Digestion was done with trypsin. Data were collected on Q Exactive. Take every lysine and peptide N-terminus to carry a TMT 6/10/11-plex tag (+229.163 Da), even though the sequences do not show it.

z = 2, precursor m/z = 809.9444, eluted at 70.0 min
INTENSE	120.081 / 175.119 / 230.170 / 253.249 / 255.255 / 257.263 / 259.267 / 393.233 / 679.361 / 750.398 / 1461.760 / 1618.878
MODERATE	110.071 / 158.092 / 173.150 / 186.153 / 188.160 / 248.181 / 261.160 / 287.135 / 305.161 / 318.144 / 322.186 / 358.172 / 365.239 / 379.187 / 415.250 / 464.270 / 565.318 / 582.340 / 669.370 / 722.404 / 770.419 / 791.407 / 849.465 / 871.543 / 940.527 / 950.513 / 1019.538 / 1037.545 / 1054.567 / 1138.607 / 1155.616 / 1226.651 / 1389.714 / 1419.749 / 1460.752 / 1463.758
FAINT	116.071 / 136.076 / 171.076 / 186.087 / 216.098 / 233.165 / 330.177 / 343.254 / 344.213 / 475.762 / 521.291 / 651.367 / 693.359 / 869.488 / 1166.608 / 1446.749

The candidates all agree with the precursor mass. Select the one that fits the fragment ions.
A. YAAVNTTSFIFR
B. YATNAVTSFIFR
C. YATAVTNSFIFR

Result: B, YATNAVTSFIFR. Series b and y, matched ions: 12 for A, 18 for B and 12 for C.

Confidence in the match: confident, 99%
Fragment matches: 120.08 is immonium F, 136.08 is immonium Y, 158.09 is y1-NH3, 175.12 is y1, 230.17 is intact tag, 287.14 is ATN internal, 305.16 is y2-NH3, 322.19 is y2, 358.17 is ATNA internal, 365.24 is a1, 393.23 is b1, 464.27 is b2, 565.32 is b3, 582.34 is y4, 651.37 is y5-H2O, 669.37 is y5, 679.36 is b4, 722.40 is a5, 750.40 is b5, 770.42 is y6, 849.47 is b6, 869.49 is y7, 940.53 is y8, 950.51 is b7, 1019.54 is b8-H2O, 1037.55 is b8, 1054.57 is y9, 1155.62 is y10, 1166.61 is b9-H2O, 1226.65 is y11, 1618.88 is parent